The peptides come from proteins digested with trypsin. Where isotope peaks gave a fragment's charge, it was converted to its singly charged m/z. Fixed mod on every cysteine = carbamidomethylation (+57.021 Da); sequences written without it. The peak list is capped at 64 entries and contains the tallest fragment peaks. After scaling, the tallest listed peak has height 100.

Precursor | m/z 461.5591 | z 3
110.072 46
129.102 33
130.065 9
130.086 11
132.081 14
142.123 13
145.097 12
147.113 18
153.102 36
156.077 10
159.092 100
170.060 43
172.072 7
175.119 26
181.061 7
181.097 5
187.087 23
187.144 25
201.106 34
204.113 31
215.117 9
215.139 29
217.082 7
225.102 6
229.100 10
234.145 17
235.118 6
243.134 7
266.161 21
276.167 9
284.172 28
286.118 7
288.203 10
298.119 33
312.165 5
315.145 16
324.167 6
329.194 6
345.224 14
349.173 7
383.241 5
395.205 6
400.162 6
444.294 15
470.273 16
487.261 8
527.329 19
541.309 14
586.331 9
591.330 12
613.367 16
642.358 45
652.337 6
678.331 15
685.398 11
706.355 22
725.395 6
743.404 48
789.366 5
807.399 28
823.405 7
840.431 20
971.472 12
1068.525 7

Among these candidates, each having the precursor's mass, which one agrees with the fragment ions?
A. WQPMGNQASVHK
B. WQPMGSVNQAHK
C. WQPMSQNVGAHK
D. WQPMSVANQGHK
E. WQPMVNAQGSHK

The peptide is WQPMGNQASVHK (A). Compare the matched b and y ions: 9 for A, 6 for B, 6 for C, 6 for D and 6 for E.

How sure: 99%
Fragment matches:
Imm-W	159.092
Imm-H	110.072
y1-H2O	129.102
b2-NH3	298.119
y2	284.172
y2-H2O	266.161
y8	840.431
y1	147.113
b2	315.145
y4	470.273
y5	541.309
y9	971.472
y1-NH3	130.086
y8-NH3	823.405
y10	1068.525
y6-NH3	652.337
int SVH	324.167
int PMGN	400.162
int ASVH	395.205
y3	383.241